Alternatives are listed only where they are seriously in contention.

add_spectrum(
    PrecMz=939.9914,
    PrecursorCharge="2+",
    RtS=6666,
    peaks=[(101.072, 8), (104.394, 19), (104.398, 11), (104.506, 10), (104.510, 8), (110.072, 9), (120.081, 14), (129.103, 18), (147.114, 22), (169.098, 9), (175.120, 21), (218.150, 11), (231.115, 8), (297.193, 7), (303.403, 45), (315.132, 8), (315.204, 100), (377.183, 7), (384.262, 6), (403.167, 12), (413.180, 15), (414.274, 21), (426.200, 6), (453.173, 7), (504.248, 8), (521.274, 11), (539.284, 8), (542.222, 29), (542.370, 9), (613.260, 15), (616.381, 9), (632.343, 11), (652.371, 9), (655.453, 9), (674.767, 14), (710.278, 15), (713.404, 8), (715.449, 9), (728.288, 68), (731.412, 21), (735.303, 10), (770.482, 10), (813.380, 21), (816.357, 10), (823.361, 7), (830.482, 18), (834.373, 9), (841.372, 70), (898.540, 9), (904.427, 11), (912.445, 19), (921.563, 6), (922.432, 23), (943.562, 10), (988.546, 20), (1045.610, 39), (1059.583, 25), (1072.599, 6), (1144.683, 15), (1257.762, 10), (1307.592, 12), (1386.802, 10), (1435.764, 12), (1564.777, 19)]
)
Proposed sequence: GSSTC(+57.02)ELVFQDLKVPAK
P(correct): 99%
Modifications: carbamidomethylation on C5
Formula: C82H135N21O27S
Theoretical neutral mass: 1877.9557 Da
Mass error: +6.7 ppm
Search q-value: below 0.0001
Source protein: Isovaleryl-CoA dehydrogenase, mitochondrial (Ivd, Q9VSL9)
Position in protein: 244-260
Species: Drosophila melanogaster
Precursor neutral mass: 1877.968 Da
Order not shown by the fragments: G1-C5
Peak identities:
  101.072 imm(Q)
  120.081 imm(F)
  129.103 y1-H2O
  147.114 y1
  218.150 y2
  297.193 y3-H2O
  315.132 b4-H2O
  315.204 y3
  403.167 int(C(+57.02)EL)
  414.274 y4
  504.248 int(FQDL)
  542.370 y5
  655.453 y6
  735.303 b7
  770.482 y7
  816.357 b8-H2O
  834.373 b8
  898.540 y8
  1045.610 y9
  1144.683 y10
  1257.762 y11
  1386.802 y12
  1564.777 b14

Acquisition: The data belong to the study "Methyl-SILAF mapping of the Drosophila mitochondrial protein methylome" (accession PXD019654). The material is from Drosophila melanogaster. The protein sample was treated with trypsin for digestion. Fragmentation used: HCD.